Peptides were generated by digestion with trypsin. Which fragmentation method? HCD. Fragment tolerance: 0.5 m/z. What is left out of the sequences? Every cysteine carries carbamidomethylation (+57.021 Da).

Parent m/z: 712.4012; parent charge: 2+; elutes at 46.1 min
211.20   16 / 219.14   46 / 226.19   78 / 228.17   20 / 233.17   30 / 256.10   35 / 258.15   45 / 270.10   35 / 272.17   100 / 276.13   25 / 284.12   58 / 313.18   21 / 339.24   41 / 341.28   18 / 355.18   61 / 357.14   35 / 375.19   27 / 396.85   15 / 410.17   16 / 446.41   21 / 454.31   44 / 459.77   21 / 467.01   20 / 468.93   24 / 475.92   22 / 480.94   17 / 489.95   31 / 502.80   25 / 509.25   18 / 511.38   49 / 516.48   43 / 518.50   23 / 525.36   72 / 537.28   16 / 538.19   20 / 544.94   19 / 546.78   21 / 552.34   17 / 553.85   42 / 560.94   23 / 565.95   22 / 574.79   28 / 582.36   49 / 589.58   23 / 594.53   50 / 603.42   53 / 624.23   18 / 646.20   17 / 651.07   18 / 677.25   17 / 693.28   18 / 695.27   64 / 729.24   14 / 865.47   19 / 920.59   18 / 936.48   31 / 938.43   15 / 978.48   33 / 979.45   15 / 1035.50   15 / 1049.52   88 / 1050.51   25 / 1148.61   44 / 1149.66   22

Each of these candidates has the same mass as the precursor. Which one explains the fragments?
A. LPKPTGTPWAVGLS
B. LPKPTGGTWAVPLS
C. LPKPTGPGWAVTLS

LPKPTGTPWAVGLS, choice A. b and y ions with a match: 18 for A, 8 for B and 10 for C.

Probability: 0.99
Peaks accounted for:
211.20,b2
219.14,y2
276.13,y3
339.24,b3
375.19,y4
396.85,b8(2+)
489.95,b9(2+)
509.25,a5
525.36,b10(2+)
537.28,b5
574.79,b11(2+)
603.42,b12(2+)
695.27,b7
729.24,y7
978.48,b9
979.45,b9 M+1
1049.52,b10
1050.51,b10 M+1
1148.61,b11
1149.66,b11 M+1